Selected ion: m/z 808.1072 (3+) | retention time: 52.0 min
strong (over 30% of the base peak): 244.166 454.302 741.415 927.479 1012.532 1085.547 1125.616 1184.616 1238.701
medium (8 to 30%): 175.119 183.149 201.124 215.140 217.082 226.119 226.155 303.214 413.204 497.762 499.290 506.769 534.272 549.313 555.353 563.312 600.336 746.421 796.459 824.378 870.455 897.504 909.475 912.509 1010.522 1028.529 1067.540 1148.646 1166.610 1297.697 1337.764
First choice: KVVGDTPVTDIIVGTGEGETPLPK 99%
PTMs: none
Calculated monoisotopic mass: 2421.3003 Da
Mass error: -0.2 ppm
Matched intensity: 88%
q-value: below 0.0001
Protein match: Integral membrane protein (FRAAL5159, Q0RFE6)
Observed mass: 2421.300 Da
Order not fixed by the main ion series: K1-D5, P7-V8, G18-E19, P21-L22, P23-K24
Labelled peaks:
  201.124 internal VT
  217.082 internal DT
  226.155 y2-H2O
  244.166 y2
  413.204 internal DTPV
  454.302 y4
  497.762 b10-H2O++
  499.290 b5
  506.769 b10++
  534.272 y11-H2O++
  555.353 y5
  563.312 b11++
  600.336 b6
  741.415 y7
  796.459 b8
  870.455 y8
  897.504 b9
  909.475 y9-H2O
  927.479 y9
  1010.522 y10-H2O
  1012.532 b10
  1028.529 y10
  1067.540 y11-H2O
  1085.547 y11
  1125.616 b11
  1166.610 y12-H2O
  1184.616 y12
  1238.701 b12
  1297.697 y13
  1337.764 b13

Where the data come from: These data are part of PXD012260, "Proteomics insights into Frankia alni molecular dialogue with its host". Organism: Frankia alni ACN14a. The sample: strain: ACN14a. Digest: trypsin. MS used: Q Exactive.